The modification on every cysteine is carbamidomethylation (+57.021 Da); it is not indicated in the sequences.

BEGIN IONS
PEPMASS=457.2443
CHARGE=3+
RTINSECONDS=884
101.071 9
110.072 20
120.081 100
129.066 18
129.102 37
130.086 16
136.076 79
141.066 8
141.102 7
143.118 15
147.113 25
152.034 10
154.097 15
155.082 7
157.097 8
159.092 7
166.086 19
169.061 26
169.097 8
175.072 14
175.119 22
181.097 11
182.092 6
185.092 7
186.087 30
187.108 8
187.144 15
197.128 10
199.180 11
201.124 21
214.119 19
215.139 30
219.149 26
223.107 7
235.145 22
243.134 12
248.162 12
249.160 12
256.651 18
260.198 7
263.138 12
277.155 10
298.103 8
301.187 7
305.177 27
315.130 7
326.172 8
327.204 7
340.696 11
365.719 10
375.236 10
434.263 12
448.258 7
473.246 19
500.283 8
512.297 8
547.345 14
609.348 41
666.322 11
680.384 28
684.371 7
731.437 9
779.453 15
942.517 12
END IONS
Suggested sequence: GQEIYVAPHLSR
Probability correct: 99%
Molecular formula: C61H96N18O18; Monoisotopic mass: 1368.7150 Da; Precursor mass error: -2.9 ppm; Bonds covered: 9 of 11; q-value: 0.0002; Protein match: Polyadenylate-binding protein, cytoplasmic and nuclear (PAB1, P04147); Position in protein: 193-204; Peptide ends: one end was not made by the enzyme; Residues the ladder does not order: G1-Q2, L10-S11
Explained peaks: Y immonium at 136.076; y(5)+ at 609.348; b(2)+ at 186.087; y(6)+ at 680.384; y(5)++ at 305.177; b(2)-NH3+ at 169.061; y(1)+ at 175.119; H immonium at 110.072; y(4)++ at 256.651; y(7)+ at 779.453; y(8)+ at 942.517; y(6)++ at 340.696; y(3)+ at 375.236; Q immonium at 101.071; y(4)+ at 512.297; b(3)-NH3+ at 298.103; b(3)+ at 315.130

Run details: Source species: Saccharomyces cerevisiae. Sample conditions: material: affinity-purified protein complexes from cell lysate; medium: YPD rich medium; time: grown to OD600 1.0; extract: anti-FLAG or IgG bead affinity purification, on-bead trypsin digest. For digestion, trypsin was used. The instrument in this experiment was Q Exactive HF; ions were fragmented by HCD.